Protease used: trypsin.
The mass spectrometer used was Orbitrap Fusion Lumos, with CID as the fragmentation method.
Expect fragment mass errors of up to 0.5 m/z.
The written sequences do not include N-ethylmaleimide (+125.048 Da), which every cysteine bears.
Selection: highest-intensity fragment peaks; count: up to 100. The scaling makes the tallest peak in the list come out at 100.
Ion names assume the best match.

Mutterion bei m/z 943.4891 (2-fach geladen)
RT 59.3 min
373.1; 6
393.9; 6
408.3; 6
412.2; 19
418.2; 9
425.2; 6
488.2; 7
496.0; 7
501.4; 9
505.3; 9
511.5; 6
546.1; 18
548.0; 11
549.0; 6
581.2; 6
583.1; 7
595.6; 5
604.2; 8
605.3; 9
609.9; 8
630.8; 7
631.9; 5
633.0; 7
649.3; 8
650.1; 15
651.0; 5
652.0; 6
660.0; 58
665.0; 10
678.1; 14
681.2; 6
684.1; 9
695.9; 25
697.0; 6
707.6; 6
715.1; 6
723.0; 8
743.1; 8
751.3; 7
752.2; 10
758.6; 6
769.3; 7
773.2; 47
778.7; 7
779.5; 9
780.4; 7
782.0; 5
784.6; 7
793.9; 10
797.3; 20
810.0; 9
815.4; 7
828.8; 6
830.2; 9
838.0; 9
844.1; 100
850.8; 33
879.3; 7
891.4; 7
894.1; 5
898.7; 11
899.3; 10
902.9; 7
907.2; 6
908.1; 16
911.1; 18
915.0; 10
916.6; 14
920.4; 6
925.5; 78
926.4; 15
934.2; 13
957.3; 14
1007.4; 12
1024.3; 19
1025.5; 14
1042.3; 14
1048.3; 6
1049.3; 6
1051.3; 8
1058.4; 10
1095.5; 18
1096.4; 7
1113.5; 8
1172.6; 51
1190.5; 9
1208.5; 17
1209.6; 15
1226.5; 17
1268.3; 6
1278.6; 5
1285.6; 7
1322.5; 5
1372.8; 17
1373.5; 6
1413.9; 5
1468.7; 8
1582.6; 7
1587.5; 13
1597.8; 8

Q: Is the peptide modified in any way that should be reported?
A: No modifications to list.

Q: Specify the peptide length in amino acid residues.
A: 18 residues in total.

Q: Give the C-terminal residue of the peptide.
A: That is arginine (R).

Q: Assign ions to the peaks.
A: y3 = 418.2, y4 = 546.1, y5 = 660.0, y6 = 773.2, y7 = 844.1, y8 = 957.3, y9 = 1058.4, y10 = 1172.6, y11 = 1285.6, y15 = 1587.5, y16^2 = 850.8, b11 = 1042.3, b12 = 1113.5, b13 = 1226.5, b15 = 1468.7, b16 = 1597.8, b6-H2O = 496.0, b7-H2O = 583.1, b11-H2O = 1024.3, b12-H2O = 1095.5, b13-H2O = 1208.5, b14-H2O = 1322.5, precursor-H2O^2 = 934.2, b13-H2O isotope = 1209.6

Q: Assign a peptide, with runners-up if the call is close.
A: NALGGTSINTLALNQENR
ID confidence: near certain, 99%
Next best: n/a

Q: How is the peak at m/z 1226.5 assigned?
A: m/z 1226.5 is identified as b13, representing the first 13 residues (NALGGTSINTLAL), charge 1+.